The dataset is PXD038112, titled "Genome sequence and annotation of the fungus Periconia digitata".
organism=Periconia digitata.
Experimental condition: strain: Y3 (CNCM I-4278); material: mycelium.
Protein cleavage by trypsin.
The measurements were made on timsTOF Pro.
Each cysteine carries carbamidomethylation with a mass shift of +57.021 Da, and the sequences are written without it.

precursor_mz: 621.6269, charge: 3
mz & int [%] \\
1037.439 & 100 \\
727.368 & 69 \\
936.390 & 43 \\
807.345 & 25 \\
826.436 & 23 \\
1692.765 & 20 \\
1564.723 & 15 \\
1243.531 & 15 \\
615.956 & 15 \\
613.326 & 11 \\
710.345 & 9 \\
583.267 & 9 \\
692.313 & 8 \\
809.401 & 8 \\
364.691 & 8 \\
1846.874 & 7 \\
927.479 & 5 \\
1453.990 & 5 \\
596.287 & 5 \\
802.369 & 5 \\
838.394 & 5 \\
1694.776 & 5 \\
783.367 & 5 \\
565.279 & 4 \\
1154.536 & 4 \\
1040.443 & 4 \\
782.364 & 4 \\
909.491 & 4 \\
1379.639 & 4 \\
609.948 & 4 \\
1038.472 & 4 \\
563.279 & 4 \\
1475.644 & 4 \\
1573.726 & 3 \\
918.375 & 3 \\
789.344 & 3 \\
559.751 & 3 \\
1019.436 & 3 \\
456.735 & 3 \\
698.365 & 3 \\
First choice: KGLEANNVTEDELDGMK (prob. 90%)
Theoretical neutral mass: 1861.8728 Da
Matched intensity: 68%
Cleavages seen: 6 of 16
Observed mass: 1861.859 Da
Marked peaks:
mz,ion
559.751,y10-H2O²⁺
563.279,y5
613.326,b6
615.956,precursor-NH3³⁺
710.345,b7-NH3
727.368,b7
789.344,y7-H2O
807.345,y7
809.401,b8-NH3
826.436,b8
918.375,y8-H2O
927.479,b9
936.390,y8
1019.436,y9-H2O
1037.439,y9